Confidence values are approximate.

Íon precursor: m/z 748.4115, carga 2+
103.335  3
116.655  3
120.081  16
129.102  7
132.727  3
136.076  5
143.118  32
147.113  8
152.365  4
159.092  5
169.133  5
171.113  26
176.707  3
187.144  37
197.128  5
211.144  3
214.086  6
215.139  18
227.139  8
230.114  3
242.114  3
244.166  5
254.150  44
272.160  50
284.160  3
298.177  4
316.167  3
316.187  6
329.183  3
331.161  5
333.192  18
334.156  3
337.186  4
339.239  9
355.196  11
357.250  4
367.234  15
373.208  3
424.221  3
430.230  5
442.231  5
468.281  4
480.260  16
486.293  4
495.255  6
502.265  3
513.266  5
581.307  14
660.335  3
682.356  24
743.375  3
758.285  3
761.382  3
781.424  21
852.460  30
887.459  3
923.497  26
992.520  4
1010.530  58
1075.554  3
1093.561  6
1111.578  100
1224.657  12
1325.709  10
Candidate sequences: unknown
Precursor neutral mass: 1494.808 Da

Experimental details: Cleavage enzyme: trypsin. MS used: Q Exactive HF.